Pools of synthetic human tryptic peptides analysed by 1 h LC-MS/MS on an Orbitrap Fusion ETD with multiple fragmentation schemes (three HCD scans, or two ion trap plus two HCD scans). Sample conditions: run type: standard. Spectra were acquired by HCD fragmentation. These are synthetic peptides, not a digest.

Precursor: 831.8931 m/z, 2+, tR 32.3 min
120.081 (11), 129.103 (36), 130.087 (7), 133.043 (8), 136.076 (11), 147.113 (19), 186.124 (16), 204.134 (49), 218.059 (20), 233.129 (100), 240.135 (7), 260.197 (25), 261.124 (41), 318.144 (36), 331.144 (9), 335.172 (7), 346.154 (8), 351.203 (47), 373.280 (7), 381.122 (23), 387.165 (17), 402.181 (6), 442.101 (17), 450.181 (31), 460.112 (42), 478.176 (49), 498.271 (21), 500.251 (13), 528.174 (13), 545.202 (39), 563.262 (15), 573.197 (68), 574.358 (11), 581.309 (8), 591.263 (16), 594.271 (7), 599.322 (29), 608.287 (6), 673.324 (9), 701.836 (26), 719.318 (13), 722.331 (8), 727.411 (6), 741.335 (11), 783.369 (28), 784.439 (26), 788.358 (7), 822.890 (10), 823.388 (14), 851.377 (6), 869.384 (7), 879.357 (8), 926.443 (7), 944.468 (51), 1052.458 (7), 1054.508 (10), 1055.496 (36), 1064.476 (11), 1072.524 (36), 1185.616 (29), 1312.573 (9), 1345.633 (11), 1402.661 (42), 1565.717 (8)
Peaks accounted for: 147.11 = y1+, 204.13 = y2+, 351.20 = y3+, 498.27 = y4+, 599.32 = y5+, 727.41 = y6+, 784.44 = y7+, 944.47 = y8+, 1072.52 = y9+, 1185.62 = y10+, 1345.63 = y11+, 673.32 = y11++, 1402.66 = y12+, 701.84 = y12++, 1565.72 = y13+, 783.37 = y13++, 261.12 = b2+, 318.14 = b3+, 478.18 = b4+, 591.26 = b5+, 719.32 = b6+, 879.36 = b7+, 1064.48 = b9+, 1312.57 = b11+, 129.10 = y1-H2O+, 130.09 = y1-NH3+, 186.12 = y2-H2O+, 581.31 = y5-H2O+, 926.44 = y8-H2O+, 1054.51 = y9-H2O+, 1055.50 = y9-NH3+, 233.13 = a2+, 450.18 = a4+, 563.26 = a5+, 822.89 = prec-H2O++, 823.39 = prec-NH3++, 218.06 = internal GC(cam), 331.14 = internal GC(cam)I, 346.15 = internal C(cam)GK, 381.12 = internal YGC(cam), 402.18 = internal C(cam)IQ, 120.08 = imm(F), 133.04 = imm(C(cam)), 136.08 = imm(Y)
Top candidate: PYGC(cam)IQC(cam)GKTFFGK - 99%
Calculated mass: 1661.7694 Da
Precursor mass error: +1.3 ppm
Share of listed intensity explained: 76%
Precursor neutral mass: 1661.772 Da
Order taken from the database: none